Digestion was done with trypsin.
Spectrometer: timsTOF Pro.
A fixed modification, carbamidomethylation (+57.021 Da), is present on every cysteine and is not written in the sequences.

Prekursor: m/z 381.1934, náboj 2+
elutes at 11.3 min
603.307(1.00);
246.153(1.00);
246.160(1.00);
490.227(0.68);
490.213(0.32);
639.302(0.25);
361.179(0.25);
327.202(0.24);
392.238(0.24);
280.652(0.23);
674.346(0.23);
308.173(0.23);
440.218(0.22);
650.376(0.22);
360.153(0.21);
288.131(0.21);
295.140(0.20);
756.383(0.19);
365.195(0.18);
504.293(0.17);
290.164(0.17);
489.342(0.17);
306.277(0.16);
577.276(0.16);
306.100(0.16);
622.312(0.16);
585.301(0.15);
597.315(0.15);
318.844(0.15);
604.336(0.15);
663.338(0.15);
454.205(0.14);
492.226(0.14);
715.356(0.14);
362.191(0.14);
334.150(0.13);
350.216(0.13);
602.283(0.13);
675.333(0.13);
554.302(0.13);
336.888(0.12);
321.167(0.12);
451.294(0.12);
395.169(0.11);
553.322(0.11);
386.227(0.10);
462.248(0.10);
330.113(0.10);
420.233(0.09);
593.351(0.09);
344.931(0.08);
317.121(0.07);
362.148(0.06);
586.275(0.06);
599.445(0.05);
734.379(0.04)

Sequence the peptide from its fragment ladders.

Precursor neutral mass is 760.372 Da (m/z 381.1934, charge state 2+).

The y series goes from the C-terminus, and its starting value is water plus a proton (19.018):
y2 246.153: +227.135 = possibly A + R, or L/I + N, or Q + V (order not shown)
y3 361.179: +115.026 = D
y4 490.227: +129.048 = E
y5 603.307: +113.080 = L/I
y6 674.346: +71.039 = A
MH+ minus the last y ion: 87.03 = S

Sequence with mass gaps: SALED(227.135 Da). Leu and Ile weigh the same, so both are written L.

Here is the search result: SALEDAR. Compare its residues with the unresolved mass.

227.135: AR, 227.138 by calculation
Its calculated mass is 760.372 Da, and the precursor gives 760.372.

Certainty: very high, 98%
Marked peaks: 603.307 y5; 246.153 y2; 490.227 y4; 361.179 y3; 674.346 y6; 585.301 y5-H2O; 586.275 y5-NH3